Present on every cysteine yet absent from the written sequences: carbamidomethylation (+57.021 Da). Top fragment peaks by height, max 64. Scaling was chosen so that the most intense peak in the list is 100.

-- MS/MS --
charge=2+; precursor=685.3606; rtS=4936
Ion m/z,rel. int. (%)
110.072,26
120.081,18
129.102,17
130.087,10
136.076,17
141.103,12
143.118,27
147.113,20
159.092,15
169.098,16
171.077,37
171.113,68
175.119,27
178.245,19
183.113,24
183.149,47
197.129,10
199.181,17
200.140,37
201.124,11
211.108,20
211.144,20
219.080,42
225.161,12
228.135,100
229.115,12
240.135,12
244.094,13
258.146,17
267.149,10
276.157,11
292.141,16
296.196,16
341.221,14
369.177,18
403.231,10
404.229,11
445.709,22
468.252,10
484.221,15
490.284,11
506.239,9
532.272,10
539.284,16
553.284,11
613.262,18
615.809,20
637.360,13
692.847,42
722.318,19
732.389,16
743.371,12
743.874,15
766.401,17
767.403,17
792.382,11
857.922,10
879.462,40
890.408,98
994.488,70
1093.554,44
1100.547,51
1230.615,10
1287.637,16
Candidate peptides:
#1 VAVPLPAWEEMK (0.85)
#2 VAVPLPAWEMEK (0.05)
The order of two neighbouring residues is in doubt.
Calculated monoisotopic mass: 1368.7112 Da
Mass error: -3.3 ppm
Explained intensity: 26%
Cleavages seen: 5 of 11
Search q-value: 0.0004
Measured neutral mass: 1368.707 Da
Order not shown by the fragments: V1-A2, P4-L5, P6-A7, W8-M11
Fragment assignments for the first candidate:
890.408	y7
171.113	b2
1100.547	y9
143.118	a2
445.709	y7²⁺
147.113	y1
722.318	y5
613.262	int PAWEE
129.102	y1-H2O
159.092	Imm-W
484.221	int PAWE
130.087	y1-NH3
Probably mixed in: INIIDTPGHVDFTVEVER (3+), giving y1 175.119, b2 228.135, b3 341.221, y3 403.231, y4 532.272, y6 732.389, y7 879.462, y8 994.488, y9 1093.554, y10 1230.615, y11 1287.637

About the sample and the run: Organism(s): Moorella thermoacetica ATCC 39073. Experimental condition: strain: ATCC 39073. Digested with trypsin. Spectra from Orbitrap Fusion Lumos, fragmentation method HCD.